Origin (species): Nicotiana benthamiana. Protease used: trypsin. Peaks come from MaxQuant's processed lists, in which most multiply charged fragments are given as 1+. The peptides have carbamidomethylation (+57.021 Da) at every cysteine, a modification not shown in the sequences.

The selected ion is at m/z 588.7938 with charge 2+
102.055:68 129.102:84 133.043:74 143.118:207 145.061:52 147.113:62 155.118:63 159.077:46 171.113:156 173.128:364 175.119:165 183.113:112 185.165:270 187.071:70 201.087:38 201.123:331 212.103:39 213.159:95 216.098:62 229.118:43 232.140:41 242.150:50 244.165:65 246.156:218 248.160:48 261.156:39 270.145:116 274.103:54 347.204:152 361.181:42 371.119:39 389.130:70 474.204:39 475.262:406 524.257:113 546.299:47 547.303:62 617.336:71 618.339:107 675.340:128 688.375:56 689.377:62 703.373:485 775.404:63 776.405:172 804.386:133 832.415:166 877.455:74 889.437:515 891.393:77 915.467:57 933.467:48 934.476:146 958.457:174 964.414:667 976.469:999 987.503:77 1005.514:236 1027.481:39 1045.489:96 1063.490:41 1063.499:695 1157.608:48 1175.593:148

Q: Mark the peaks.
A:
mz,ion
102.055,immonium E
145.061,SG internal
159.077,GE-CO internal
173.128,a2
175.119,y1
183.113,b2-H2O
187.071,GE internal
201.123,b2
229.118,DI internal
242.150,IQ internal
246.156,y2
270.145,b3-H2O
274.103,SGE internal
347.204,y3
389.130,SGED internal
475.262,y4
703.373,y6
832.415,y7
889.437,y8
958.457,y9-H2O
976.469,y9
1045.489,y10-H2O
1063.499,y10

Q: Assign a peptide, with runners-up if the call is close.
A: LSSGEDIQTAR
Confidence: high

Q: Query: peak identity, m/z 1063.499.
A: The peak at m/z 1063.499 is assigned to y10, which represents the last 10 residues (SSGEDIQTAR), charge 1+.

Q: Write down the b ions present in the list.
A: b2.

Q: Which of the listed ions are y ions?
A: y1, y2, y3, y4, y6, y7, y8, y9 and y10.

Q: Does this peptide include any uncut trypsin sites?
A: The peptide contains none.